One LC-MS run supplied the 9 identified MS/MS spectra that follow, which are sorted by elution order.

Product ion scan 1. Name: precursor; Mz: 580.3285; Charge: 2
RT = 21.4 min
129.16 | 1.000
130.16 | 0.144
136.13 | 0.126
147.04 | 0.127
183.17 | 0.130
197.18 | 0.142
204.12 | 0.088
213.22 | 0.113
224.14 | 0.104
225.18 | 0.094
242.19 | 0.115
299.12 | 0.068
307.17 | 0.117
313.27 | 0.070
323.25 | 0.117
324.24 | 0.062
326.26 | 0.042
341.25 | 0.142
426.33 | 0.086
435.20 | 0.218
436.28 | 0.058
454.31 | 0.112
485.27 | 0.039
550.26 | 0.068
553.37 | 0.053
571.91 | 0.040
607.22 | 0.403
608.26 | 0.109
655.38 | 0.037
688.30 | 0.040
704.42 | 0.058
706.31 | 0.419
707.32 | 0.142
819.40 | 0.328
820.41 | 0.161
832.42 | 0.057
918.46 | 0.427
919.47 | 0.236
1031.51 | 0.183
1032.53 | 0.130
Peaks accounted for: 147.04 y1 | 204.12 y2 | 307.17 y3 | 435.20 y5 | 550.26 y6 | 607.22 y7 | 706.31 y8 | 819.40 y9 | 918.46 y10 | 1031.51 y11 | 242.19 b2 | 341.25 b3 | 454.31 b4 | 553.37 b5 | 129.16 y1-H2O | 688.30 y8-H2O | 224.14 b2-H2O | 323.25 b3-H2O | 313.27 a3 | 426.33 a4 | 608.26 y7 M+1 | 707.32 y8 M+1 | 820.41 y9 M+1 | 919.47 y10 M+1 | 1032.53 y11 M+1
Matches:
- KLVIVGDGACGK (90%)

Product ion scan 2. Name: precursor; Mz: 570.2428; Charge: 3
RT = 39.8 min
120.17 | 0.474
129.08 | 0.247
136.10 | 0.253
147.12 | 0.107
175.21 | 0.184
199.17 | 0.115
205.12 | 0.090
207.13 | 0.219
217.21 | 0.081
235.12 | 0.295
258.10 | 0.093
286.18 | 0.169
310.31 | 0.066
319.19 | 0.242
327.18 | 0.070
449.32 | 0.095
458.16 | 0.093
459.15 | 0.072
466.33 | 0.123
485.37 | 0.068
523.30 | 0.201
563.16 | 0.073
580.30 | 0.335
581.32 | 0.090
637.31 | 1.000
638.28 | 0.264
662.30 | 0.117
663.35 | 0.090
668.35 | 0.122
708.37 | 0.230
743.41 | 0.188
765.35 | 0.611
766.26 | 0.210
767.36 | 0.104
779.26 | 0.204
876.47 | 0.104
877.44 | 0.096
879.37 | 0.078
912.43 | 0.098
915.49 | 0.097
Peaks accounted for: 175.21 y1 | 319.19 y3 | 466.33 y4 | 523.30 y5 | 580.30 y6 | 637.31 y7 | 708.37 y8 | 765.35 y9 | 912.43 y10 | 235.12 b2 | 327.18 b8^2 | 449.32 y4-NH3 | 563.16 y6-NH3 | 310.31 y7-H2O^2 | 217.21 b2-H2O | 779.26 b10-H2O | 207.13 a2 | 120.17 imm. F | 581.32 y6 M+1 | 638.28 y7 M+1 | 766.26 y9 M+1
Matches:
- FSSCGGGGGSFGAGGGFGSR (90%)

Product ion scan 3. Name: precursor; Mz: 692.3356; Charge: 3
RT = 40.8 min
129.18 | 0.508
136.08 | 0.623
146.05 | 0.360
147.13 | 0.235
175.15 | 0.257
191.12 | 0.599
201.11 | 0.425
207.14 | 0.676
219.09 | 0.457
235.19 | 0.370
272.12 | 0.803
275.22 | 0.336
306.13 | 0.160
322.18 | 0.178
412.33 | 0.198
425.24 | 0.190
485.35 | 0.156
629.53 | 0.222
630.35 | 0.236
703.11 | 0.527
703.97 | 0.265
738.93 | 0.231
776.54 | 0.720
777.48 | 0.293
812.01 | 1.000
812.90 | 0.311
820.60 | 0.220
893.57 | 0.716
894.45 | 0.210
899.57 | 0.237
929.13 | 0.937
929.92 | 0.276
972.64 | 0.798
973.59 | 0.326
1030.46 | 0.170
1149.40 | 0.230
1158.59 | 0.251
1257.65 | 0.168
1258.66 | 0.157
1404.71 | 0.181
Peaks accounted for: 147.13 y1 | 275.22 y2 | 412.33 y3 | 207.14 y3^2 | 1030.46 y8 | 1158.59 y9 | 1257.65 y10 | 629.53 y10^2 | 1404.71 y11 | 703.11 y11^2 | 776.54 y12^2 | 812.01 y13^2 | 893.57 y14^2 | 929.13 y15^2 | 972.64 y16^2 | 219.09 b2 | 129.18 y1-H2O | 201.11 b2-H2O | 272.12 b3-H2O | 191.12 a2 | 425.24 a4 | 136.08 imm. Y | 1258.66 y10 M+1
Matches:
- MSAYAFFVQTCREEHKK (90%)

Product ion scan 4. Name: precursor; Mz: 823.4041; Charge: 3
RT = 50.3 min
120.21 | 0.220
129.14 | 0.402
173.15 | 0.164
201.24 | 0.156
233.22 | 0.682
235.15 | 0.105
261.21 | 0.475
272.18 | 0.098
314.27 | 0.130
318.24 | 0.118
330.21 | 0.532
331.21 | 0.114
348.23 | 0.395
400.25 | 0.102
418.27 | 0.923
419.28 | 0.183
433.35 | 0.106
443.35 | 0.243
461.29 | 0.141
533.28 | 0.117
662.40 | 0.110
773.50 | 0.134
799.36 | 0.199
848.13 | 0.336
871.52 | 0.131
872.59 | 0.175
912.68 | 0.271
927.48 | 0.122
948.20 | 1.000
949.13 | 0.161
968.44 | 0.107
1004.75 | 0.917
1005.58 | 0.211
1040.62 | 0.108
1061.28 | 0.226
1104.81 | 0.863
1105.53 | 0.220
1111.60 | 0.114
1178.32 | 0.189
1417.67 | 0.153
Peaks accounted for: 418.27 y4 | 533.28 y5 | 662.40 y6 | 799.36 y7 | 927.48 y8 | 1040.62 y9 | 1111.60 y10 | 848.13 y15^2 | 912.68 y16^2 | 948.20 y17^2 | 1004.75 y18^2 | 1061.28 y19^2 | 1104.81 y20^2 | 1178.32 y21^2 | 261.21 b2 | 348.23 b3 | 461.29 b4 | 968.44 b17^2 | 129.14 y1-H2O | 201.24 y2-NH3 | 330.21 b3-H2O | 443.35 b4-H2O | 233.22 a2 | 433.35 a4 | 400.25 y4-H2O or y7^2 | 120.21 imm. F | 419.28 y4 M+1
Matches:
- IFSIIAEGEMHEAIKHEDPCAK (90%)

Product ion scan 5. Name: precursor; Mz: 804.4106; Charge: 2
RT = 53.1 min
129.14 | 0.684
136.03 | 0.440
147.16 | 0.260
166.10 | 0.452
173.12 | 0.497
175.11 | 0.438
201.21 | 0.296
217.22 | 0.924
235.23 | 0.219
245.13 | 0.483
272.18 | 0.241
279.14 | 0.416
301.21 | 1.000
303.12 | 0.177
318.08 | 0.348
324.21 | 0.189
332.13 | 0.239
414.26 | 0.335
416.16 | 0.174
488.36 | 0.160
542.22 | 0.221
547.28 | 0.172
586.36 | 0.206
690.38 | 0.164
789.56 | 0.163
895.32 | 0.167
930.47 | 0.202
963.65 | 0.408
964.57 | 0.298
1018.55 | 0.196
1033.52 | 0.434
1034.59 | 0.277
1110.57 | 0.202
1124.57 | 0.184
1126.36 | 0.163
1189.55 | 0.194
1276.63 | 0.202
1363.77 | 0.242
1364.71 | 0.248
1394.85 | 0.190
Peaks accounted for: 147.16 y1 | 301.21 y3 | 414.26 y4 | 542.22 y5 | 930.47 y9 | 1033.52 y10 | 1189.55 y12 | 1276.63 y13 | 1363.77 y14 | 245.13 b2 | 332.13 b3 | 129.14 y1-H2O | 586.36 y12-H2O^2 | 217.22 a2 | 547.28 a6 | 1034.59 y10 M+1 | 1364.71 y14 M+1
Matches:
- MLSSGVCTSTVQLPGK (90%)

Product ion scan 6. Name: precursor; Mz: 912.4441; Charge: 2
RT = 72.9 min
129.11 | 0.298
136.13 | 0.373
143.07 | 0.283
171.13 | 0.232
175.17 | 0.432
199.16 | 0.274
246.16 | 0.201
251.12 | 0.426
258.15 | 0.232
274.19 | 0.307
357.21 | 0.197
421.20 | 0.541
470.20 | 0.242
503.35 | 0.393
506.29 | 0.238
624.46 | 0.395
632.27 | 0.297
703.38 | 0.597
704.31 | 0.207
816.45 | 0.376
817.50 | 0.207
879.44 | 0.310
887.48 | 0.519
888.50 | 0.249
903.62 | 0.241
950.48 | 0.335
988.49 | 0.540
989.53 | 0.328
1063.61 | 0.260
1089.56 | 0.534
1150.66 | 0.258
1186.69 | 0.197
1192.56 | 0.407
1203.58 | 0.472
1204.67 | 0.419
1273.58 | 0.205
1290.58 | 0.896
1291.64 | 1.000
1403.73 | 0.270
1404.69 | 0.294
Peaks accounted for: 175.17 y1 | 503.35 y4 | 632.27 y5 | 703.38 y6 | 816.45 y7 | 887.48 y8 | 988.49 y9 | 1089.56 y10 | 1203.58 y11 | 1290.58 y12 | 1403.73 y13 | 171.13 b2 | 274.19 b3 | 421.20 b4 | 1192.56 b12 | 1186.69 y11-NH3 | 1273.58 y12-NH3 | 143.07 a2 | 506.29 a5 | 246.16 y2 or a3 | 903.62 precursor-H2O^2 | 704.31 y6 M+1 | 817.50 y7 M+1 | 888.50 y8 M+1 | 989.53 y9 M+1 | 1204.67 y11 M+1 | 1404.69 y13 M+1
Matches:
- AVCM[+15.9949]LSNTTAIAEAWAR (90%)

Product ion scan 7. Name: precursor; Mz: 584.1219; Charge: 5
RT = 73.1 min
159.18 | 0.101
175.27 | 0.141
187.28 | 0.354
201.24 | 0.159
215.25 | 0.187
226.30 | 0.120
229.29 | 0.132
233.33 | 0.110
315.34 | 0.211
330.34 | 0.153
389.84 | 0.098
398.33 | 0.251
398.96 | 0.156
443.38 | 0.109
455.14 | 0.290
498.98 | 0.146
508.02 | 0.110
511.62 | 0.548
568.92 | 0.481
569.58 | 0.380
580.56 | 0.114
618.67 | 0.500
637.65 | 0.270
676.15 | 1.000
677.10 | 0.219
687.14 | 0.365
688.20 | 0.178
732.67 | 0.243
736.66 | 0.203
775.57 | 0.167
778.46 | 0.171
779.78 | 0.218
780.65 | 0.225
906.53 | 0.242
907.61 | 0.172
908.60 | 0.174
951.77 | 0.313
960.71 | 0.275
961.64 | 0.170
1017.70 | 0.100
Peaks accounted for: 315.34 y3 | 443.38 y4 | 637.65 y11^2 | 687.14 y12^2 | 736.66 y13^2 | 779.78 y14^2 | 215.25 b2 | 187.28 a2
Matches:
- LTGMAFRVPTANVSVVDLTCRLEKPAK (90%)

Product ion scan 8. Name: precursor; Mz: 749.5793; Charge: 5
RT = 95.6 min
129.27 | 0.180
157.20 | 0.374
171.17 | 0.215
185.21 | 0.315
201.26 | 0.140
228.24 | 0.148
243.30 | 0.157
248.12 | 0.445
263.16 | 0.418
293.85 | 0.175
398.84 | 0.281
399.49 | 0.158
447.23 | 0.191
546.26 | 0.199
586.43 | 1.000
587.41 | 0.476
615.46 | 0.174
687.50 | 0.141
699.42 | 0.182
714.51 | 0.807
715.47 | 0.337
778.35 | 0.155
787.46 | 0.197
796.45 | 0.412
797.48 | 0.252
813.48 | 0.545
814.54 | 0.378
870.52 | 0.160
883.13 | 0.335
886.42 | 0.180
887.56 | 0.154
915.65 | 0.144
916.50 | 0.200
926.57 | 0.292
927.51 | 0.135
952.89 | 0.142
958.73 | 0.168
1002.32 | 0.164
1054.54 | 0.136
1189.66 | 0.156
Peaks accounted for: 615.46 y5 | 870.52 y8 | 1189.66 y11 | 687.50 y13^2 | 778.35 y23^3 | 883.13 y26^3 | 185.21 b2 | 157.20 a2 | 958.73 y28^3 or b28^3
Matches:
- LADDVDLEQVANETHGHVGADLAALCSEAALQAIRK (90%)

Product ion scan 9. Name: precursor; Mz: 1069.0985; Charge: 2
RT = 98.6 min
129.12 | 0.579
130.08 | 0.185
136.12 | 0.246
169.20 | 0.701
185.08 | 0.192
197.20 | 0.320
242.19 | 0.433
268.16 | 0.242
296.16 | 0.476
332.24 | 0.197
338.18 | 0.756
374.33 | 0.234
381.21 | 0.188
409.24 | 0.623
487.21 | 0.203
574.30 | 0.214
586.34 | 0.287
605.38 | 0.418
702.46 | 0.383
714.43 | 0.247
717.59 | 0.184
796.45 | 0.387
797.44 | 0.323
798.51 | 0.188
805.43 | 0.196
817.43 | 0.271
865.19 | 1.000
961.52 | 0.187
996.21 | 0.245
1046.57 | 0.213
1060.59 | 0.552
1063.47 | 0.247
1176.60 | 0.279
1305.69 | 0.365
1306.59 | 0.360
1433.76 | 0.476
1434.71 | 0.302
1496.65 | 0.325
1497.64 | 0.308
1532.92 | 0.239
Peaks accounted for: 374.33 y3 | 487.21 y4 | 574.30 y5 | 702.46 y6 | 817.43 y7 | 1063.47 y9 | 1176.60 y10 | 1305.69 y11 | 1433.76 y12 | 717.59 y12^2 | 1532.92 y13 | 865.19 y15^2 | 338.18 b3 | 409.24 b4 | 605.38 b6 | 961.52 b9 | 996.21 b18^2 | 129.12 y1-H2O | 242.19 y2-H2O | 197.20 a2 | 381.21 a4 | 1046.57 y9-NH3 or a10 | 1306.59 y11 M+1 | 1434.71 y12 M+1
Matches:
- (pyro)-QILAPVVKEIMDDKSLNIK (99%)

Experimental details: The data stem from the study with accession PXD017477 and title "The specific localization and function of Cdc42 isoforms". The biological material was derived from Homo sapiens. GFP-Trap pull-down from transfected HEK cell lysates, on-bead trypsin/LysC digestion, C18 StageTip desalting; nanoLC C18 50 cm, 100 min gradient, Orbitrap Fusion with HCD and ion-trap MS/MS; Sequest HT/Proteome Discoverer search results (.msf). Experimental condition: strain: HEK; material: cell lysate; extract: GFP-Trap immunoprecipitation, on-bead trypsin/LysC digest; time: 2 days after transfection. Cleavage enzyme: trypsin. The instrument was Orbitrap Fusion, and the fragmentation method was HCD. Fragment tolerance: 0.5 m/z.